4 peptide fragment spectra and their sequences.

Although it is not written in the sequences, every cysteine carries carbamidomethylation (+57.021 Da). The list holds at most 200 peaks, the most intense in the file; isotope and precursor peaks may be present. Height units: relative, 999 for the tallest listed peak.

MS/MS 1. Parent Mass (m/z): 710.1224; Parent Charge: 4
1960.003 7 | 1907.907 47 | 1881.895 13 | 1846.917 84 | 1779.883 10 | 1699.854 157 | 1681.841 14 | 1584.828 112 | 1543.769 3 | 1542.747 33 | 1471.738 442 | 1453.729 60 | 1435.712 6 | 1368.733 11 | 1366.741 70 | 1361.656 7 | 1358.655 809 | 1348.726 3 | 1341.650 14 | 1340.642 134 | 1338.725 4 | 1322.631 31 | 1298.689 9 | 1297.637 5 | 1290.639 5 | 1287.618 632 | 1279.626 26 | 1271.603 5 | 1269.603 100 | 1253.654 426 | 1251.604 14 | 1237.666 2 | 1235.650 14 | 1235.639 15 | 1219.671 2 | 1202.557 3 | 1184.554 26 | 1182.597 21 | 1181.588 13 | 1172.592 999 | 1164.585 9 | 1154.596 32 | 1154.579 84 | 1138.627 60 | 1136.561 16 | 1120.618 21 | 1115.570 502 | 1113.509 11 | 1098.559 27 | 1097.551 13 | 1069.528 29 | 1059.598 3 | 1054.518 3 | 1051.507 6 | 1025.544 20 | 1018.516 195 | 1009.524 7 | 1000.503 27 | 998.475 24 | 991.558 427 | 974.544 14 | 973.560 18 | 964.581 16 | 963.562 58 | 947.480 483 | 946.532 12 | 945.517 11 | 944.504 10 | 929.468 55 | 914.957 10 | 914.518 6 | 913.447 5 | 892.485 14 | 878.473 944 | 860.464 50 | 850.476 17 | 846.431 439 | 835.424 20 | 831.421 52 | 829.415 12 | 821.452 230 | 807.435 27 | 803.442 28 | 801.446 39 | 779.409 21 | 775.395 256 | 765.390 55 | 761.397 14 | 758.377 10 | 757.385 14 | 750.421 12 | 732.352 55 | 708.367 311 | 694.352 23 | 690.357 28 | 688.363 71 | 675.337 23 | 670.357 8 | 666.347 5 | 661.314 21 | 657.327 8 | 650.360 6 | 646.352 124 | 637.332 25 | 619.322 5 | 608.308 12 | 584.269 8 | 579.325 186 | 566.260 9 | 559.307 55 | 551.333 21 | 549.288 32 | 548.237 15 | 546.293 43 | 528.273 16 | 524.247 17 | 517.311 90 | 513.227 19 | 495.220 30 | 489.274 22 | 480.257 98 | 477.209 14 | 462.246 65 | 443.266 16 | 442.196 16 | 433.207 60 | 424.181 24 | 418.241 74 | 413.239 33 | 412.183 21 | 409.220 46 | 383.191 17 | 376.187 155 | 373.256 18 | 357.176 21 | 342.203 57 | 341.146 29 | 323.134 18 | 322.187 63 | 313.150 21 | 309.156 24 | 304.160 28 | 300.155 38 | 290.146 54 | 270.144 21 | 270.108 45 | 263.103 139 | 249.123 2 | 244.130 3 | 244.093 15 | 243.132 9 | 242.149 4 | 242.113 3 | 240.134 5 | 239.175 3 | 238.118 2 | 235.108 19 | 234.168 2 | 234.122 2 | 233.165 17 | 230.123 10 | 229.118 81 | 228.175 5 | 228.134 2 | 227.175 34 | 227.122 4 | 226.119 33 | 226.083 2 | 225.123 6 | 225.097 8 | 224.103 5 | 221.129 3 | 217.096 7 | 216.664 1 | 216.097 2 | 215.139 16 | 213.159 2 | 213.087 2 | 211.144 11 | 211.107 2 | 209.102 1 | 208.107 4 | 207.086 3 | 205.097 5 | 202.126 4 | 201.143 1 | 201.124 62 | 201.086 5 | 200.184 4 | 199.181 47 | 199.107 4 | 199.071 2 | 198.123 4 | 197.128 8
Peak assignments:
mz,ion
290.146,y2 +DR
418.241,y3 +K
517.311,y4 +V
646.352,y5 +E
775.395,y6 +E
846.431,y7 +A
947.480,y8 +T
1018.516,y9 +A
1115.570,y10 +P
1172.592,y11 +G
1287.618,y12 +D
1358.655,y13 +A
1471.738,y14 +L
1584.828,y15 +L
1699.854,y16 +D
1846.917,y17 +F
1960.003,y18 +L
322.187,b3 +ALH
409.220,b4 +S
480.257,b5 +A
579.325,b6 +V
708.367,b7 +E
821.452,b8 +L
878.473,b9 +G
991.558,b10 +L
1138.627,b11 +F
1253.654,b12 +D
1366.741,b13 +L
757.385,y6-18
929.468,y8-18
1000.503,y9-18
1097.551,y10-18
549.288,y10-18^2+
1154.579,y11-18
1269.603,y12-18
1340.642,y13-18
1453.729,y14-18
1681.841,y16-18
914.957,y17-18^2+
462.246,b5-18
690.357,b7-18
803.442,b8-18
860.464,b9-18
1120.618,b11-18
1235.639,b12-18
1348.726,b13-18
551.333,a6
850.476,a9
963.562,a10
199.181,internal LL-28
201.086,internal AE
201.124,internal VE-28
207.086,internal HS-18
211.107,internal VE-18
215.139,internal EL-28
225.097,internal HS
225.123,internal EL-18
226.119,internal GPA
227.175,internal LL
229.118,internal VE
235.108,internal FD-28
243.132,internal EL
244.093,internal ADG
244.130,internal KD
263.103,internal FD
270.108,internal DGP
270.144,internal PAT
300.155,internal AVE
341.146,internal ADGP
342.203,internal VEL
357.176,internal LADG
376.187,internal LFD
413.239,internal AVEL
433.207,internal GLFD
489.274,internal LFDL
200.184,internal LL-28 iso1
202.126,internal VE-28 iso1
227.122,internal GPA iso1
230.123,internal VE iso1
1341.650,y13-18 iso1
Proposed peptides:
1. ALHSAVELGLFDLLADGPATAEEVKDR (confidence 99%)
Precursor error: -0.1 ppm | Bonds covered: 23 of 26 | Protein's organism: Streptomyces rimosus | Neutral mass: 2836.460 Da | Stretches of unproven order: A1-H3, D26-R27

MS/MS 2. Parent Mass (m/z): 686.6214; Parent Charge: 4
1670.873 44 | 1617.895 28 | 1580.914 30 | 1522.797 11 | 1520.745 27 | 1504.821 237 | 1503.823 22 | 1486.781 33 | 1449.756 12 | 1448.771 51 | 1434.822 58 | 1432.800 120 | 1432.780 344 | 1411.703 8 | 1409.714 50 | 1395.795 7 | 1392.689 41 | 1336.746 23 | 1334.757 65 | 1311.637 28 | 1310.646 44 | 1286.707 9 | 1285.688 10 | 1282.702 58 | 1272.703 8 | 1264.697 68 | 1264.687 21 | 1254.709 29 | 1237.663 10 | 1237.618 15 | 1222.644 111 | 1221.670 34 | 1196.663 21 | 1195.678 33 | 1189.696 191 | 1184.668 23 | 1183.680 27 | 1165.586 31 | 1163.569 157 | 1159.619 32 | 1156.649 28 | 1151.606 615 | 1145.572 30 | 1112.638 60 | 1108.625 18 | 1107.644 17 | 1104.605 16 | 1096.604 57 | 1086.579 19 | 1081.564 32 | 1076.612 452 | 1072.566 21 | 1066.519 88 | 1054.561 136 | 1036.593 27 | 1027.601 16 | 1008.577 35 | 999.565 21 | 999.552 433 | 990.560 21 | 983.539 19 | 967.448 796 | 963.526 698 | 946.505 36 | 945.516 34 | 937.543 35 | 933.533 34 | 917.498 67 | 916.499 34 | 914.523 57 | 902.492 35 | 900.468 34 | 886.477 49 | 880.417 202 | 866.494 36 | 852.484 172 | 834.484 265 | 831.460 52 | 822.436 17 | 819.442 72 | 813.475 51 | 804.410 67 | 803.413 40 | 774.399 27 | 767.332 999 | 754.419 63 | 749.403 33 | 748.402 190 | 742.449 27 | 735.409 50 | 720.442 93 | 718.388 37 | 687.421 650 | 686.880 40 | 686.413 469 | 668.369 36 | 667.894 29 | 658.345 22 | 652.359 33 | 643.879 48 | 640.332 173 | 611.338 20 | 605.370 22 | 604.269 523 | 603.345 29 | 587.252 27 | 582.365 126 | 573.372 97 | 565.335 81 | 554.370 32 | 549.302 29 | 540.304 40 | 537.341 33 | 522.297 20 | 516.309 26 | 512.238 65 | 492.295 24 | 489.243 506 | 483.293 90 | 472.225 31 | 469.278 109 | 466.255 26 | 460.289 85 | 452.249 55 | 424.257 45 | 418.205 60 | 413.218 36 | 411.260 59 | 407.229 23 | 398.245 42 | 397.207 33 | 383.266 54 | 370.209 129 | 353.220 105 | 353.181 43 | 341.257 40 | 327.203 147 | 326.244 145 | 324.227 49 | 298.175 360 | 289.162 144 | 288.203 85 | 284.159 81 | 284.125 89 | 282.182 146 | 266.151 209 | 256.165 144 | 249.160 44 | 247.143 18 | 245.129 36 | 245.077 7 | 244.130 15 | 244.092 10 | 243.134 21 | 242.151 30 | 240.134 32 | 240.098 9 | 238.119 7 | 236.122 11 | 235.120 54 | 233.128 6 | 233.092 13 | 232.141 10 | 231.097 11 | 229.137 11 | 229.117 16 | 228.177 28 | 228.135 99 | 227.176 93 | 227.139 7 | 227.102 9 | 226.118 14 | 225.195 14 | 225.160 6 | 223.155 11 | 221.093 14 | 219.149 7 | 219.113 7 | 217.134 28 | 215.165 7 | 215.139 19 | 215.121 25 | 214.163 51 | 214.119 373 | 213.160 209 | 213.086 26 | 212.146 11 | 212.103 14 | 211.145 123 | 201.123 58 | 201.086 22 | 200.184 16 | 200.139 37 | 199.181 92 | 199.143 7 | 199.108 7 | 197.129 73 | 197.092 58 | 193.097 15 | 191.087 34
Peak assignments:
mz,ion
289.162,y2 +NR
418.205,y3 +E
489.243,y4 +A
604.269,y5 +D
767.332,y6 +Y
880.417,y7 +I
967.448,y8 +S
1066.519,y9 +V
1163.569,y10 +P
1310.646,y11 +F
1409.714,y12 +V
1522.797,y13 +I
1081.564,y19^2+
214.119,b2 +VN
327.203,b3 +L
398.245,b4 +A
469.278,b5 +A
582.365,b6 +L
667.894,b13^2+
1580.914,b15 +VF
1392.689,y12-17
1072.566,y19-18^2+
197.092,b2-17
452.249,b5-17
565.335,b6-17
554.370,a6
256.165,internal LAA
266.151,internal PVS-18
282.182,internal ALP
284.125,internal PAD
284.159,internal PVS
341.257,internal KIV
353.220,internal AALP
370.209,internal NLAA
397.207,internal LPAD
512.238,internal PADID
640.332,internal PADIDK
215.121,b2 iso1
Proposed peptides:
1. VNLAALPADIDKIVFPVSIYDAENR (confidence 99%)
Precursor error: -1.0 ppm | Bonds covered: 17 of 24 | Protein's organism: Streptomyces rimosus | Neutral mass: 2742.456 Da | Stretches of unproven order: V1-N2, P7-K12, N24-R25

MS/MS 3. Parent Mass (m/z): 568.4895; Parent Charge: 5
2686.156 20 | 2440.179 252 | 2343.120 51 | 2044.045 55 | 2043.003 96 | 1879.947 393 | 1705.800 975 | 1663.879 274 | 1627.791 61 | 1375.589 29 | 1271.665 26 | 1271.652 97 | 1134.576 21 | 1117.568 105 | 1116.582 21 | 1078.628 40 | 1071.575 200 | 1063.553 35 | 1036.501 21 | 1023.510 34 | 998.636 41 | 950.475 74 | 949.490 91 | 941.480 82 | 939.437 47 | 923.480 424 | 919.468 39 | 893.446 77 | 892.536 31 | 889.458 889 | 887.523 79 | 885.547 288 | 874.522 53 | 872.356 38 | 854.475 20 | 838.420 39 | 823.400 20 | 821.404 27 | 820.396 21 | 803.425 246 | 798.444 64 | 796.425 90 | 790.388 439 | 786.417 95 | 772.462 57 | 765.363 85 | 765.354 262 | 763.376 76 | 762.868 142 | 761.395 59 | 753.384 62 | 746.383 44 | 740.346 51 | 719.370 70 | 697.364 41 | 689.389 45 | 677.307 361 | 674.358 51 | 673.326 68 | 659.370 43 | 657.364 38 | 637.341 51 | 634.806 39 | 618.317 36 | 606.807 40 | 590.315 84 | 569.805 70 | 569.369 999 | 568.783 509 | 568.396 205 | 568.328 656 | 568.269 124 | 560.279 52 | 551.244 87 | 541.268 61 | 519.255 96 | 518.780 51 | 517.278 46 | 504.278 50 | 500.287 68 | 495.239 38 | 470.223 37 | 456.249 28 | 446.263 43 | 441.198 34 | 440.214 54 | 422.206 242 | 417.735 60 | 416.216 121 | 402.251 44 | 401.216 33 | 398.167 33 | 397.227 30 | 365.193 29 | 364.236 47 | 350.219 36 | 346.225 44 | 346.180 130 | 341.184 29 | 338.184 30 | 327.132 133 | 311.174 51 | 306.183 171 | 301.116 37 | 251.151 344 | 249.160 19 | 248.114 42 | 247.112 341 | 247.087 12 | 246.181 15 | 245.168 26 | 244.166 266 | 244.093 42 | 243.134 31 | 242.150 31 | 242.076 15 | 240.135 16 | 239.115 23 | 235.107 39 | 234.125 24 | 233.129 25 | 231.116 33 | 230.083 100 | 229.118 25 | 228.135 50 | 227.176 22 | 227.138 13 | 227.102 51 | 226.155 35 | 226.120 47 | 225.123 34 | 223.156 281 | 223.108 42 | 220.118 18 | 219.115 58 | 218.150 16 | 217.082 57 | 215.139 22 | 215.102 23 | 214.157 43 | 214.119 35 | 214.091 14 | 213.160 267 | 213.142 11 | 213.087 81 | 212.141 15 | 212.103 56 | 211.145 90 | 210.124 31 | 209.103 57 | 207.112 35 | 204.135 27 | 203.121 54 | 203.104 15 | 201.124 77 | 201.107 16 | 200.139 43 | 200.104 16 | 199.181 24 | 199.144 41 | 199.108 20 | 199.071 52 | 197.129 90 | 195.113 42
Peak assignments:
mz,ion
416.216,y4
765.354,y7 +PHD
893.446,y8 +K
950.475,y9 +G
1063.553,y10 +L
1134.576,y11 +A
1271.652,y12 +H
761.395,y14^2+ +HI
1663.879,y16 +AA
1879.947,y18 +SE
2043.003,y19 +Y
2343.120,y23
2440.179,y24 +P
213.160,b2 +LV
796.425,b9
341.184,y3-18
1116.582,y11-18
1117.568,y11-17
941.480,b10-18
Proposed peptides:
1. LVVSPGGDAYSEAAHIHALGKPHDGPDK (confidence 90%)
Precursor error: +0.5 ppm | Bonds covered: 14 of 27 | Protein's organism: Streptomyces rimosus | Neutral mass: 2837.411 Da | Stretches of unproven order: L1-V2, V3-S4, G6-A9, S11-E12, H15-I16, P22-D24, G25-K28

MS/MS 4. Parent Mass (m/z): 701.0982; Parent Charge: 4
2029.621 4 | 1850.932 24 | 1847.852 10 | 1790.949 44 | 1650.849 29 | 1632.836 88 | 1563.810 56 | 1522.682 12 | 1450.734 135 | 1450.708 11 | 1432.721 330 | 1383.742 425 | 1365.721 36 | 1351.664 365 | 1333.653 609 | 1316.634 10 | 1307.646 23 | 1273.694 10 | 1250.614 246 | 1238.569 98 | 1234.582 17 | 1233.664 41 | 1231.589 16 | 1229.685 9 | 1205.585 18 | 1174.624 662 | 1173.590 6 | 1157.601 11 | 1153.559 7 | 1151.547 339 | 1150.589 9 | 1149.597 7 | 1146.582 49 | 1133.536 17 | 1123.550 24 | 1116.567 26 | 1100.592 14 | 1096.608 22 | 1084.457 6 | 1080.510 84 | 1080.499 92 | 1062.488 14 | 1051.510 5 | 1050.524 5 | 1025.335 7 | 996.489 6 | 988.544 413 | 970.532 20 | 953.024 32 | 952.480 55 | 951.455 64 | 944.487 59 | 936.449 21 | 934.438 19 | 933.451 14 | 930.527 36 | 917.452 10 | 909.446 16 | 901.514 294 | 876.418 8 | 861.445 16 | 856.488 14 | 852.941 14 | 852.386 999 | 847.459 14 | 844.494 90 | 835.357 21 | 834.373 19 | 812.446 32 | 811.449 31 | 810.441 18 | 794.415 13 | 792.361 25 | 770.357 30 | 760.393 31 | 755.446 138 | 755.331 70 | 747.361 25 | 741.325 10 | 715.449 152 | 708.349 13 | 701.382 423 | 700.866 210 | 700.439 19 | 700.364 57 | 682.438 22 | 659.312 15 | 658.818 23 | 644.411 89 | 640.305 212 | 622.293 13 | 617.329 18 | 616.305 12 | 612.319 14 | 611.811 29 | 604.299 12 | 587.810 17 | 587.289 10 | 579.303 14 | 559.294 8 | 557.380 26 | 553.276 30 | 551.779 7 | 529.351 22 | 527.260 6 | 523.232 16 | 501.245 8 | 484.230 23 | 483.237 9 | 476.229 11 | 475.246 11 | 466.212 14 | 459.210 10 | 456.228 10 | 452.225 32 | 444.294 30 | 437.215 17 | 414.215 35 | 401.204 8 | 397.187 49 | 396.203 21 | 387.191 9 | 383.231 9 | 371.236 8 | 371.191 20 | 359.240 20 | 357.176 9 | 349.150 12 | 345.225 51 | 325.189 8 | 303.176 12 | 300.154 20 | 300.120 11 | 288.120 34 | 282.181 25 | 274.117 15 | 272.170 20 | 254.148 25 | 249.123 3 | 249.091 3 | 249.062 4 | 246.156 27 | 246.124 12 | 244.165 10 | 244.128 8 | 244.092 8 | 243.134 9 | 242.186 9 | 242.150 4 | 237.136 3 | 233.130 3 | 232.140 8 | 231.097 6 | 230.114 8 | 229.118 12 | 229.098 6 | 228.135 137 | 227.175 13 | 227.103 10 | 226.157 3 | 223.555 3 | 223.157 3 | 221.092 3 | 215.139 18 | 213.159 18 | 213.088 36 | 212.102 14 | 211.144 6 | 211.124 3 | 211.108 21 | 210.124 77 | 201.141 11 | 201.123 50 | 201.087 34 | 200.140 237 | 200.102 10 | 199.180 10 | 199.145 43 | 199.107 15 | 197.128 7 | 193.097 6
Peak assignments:
mz,ion
232.140,y2 +GR
452.225,y4 +GY
553.276,y5 +T
640.305,y6 +S
755.331,y7 +D
852.386,y8 +P
951.455,y9 +V
476.229,y9^2+
1080.499,y10 +E
1238.569,y12 +SA
1450.708,y14 +VL
242.186,b2 +KL
794.415,b8
909.446,b9 +D
1080.510,b11 +GN
1151.547,b12 +A
1250.614,b13 +V
1351.664,b14 +T
1450.734,b15 +V
1563.810,b16 +L
1650.849,b17 +S
861.445,b18^2+ +A
1850.932,b19 +E
876.418,b27^3+
622.293,y6-18
834.373,y8-18
835.357,y8-17
933.451,y9-18
934.438,y9-17
282.181,b3-17
199.107,b4-17^2+
1133.536,b12-18
1333.653,b14-18
1432.721,b15-18
1632.836,b17-18
852.941,b18-17^2+
917.452,b19-17^2+
1123.550,a12
193.097,internal GY-28
197.128,internal VP
201.087,internal AE
201.123,internal VT
211.108,internal EV-18
213.088,internal PD
213.159,internal VL
221.092,internal GY
229.118,internal EV
244.092,internal ADG
288.120,internal SAE
300.120,internal PDS
300.154,internal AEV
387.191,internal LGDT
401.204,internal LSAE
Proposed peptides:
1. KLGDTHAADGNAVTVLSAEVPDSTGYGR (confidence 99%)
Precursor error: +0.3 ppm | Bonds covered: 19 of 27 | Protein's organism: Streptomyces rimosus | Neutral mass: 2800.364 Da | Stretches of unproven order: K1-L2, G3-A8, G10-N11, G25-Y26

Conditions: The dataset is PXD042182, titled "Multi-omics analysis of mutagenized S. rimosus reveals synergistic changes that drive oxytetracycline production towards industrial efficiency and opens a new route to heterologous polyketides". Derived from Streptomyces rimosus subsp. rimosus. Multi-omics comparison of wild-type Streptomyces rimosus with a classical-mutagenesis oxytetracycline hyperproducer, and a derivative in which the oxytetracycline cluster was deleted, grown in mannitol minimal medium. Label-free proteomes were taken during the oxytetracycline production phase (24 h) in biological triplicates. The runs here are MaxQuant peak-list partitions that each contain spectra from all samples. Protease: trypsin. MS instrument: Q Exactive HF. Where isotope peaks gave a fragment's charge, it was converted to its singly charged m/z.